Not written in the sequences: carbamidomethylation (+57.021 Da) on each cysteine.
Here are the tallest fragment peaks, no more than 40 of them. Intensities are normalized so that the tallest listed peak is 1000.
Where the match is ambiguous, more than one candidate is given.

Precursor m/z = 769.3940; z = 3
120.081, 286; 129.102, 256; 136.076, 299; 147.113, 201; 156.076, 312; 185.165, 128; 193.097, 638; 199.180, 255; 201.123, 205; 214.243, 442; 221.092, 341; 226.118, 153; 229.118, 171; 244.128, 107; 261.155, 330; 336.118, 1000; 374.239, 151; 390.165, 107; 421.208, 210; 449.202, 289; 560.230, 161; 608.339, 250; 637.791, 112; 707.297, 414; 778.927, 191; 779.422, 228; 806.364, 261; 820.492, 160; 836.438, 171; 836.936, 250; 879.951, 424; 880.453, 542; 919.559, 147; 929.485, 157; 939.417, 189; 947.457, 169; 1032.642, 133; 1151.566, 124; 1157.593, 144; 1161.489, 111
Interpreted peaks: y1 +K (147.113) | y2 +N (261.155) | y3 +L (374.239) | y5 +SF (608.339) | y7 +LV (820.492) | y8 +V (919.559) | y9 +L (1032.642) | y14^2 (778.927) | y15^2 +N(deam) (836.438) | y16^2 +S (879.951) | y17^2 +V (929.485) | b2 +GY (221.092) | b3 +D (336.118) | b4 +L (449.202) | y1-18 (129.102) | y2-17 (244.128) | a2 (193.097) | a4 (421.208) | int. DL-28 (201.123) | int. DL (229.118) | immonium F (120.081) | immonium Y (136.076) | y14^2 M+1 (779.422) | y15^2 M+1 (836.936) | y16^2 M+1 (880.453)
Peptide: GYDLVSN(deam)GTDNHLVLVSFLNK
Estimated confidence: 85%
Close rivals: GYDLVSNGTDN(deam)HLVLVSFLNK 15%
Modified residues: deamidation on N7
Chemical formula: C103H160N26O34
Calculated monoisotopic mass: 2305.1590 Da
Precursor mass error: +0.5 ppm
Bond coverage: 13 of 20
Order taken from the database: G1-Y2, G8-H12, L15-V16, S17-F18

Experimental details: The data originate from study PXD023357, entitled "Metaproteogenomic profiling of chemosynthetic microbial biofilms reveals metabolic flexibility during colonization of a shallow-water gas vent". Sample details: organism: microbial mat metagenome (Epsilon- and Gammaproteobacteria); material: filamentous microbial biofilm; setting: shallow-water marine gas vent, about 3 m depth; extract: total protein, Laemmli buffer and urea, in-gel trypsin digest; method: label-free nanoLC-MS/MS, C18, Q Exactive HF, data-dependent acquisition. Protease: trypsin.